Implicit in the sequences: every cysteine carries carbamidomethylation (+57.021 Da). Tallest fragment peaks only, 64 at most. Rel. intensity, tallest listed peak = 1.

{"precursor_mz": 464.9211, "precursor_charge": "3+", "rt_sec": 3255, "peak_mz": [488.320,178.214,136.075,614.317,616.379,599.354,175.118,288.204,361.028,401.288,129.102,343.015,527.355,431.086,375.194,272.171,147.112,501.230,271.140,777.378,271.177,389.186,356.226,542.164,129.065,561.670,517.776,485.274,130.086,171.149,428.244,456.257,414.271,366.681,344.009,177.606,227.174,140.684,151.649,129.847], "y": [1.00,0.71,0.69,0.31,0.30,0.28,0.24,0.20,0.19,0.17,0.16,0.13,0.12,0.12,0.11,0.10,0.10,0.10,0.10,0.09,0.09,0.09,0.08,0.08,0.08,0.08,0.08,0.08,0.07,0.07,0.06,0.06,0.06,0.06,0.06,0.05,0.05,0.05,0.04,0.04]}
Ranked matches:
#1 LK[+114.0429]EEYQSLIR 0.99
Mods: a diglycine remnant of ubiquitin on K2
Precursor mass error: +0.4 ppm
Intensity explained: 56%
Backbone bonds with an ion: 8 of 9
Protein: Ubiquitin-fold modifier-conjugating enzyme 1 (UFC1, Q9Y3C8)
Position in protein: 32-41
Species: Homo sapiens
Peak labels: 136.075 = immonium Y; 175.118 = y1; 227.174 = internal-LI; 271.177 = y2-NH3; 288.204 = y2; 356.226 = b2; 401.288 = y3; 485.274 = b3; 488.320 = y4; 501.230 = internal-K[+114.0429]EE; 599.354 = y5-NH3; 614.317 = b4; 616.379 = y5; 777.378 = b5

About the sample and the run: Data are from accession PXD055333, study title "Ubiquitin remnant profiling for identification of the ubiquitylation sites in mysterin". The sample was obtained from Homo sapiens. Recorded for this sample: strain: HEK293T; material: cells; genotype: mysterin wild type overexpression; extract: K-ε-GG ubiquitin remnant peptide enrichment. Proteolysis was carried out with trypsin. The mass spectrometer used was Orbitrap Fusion Lumos, with HCD as the fragmentation method.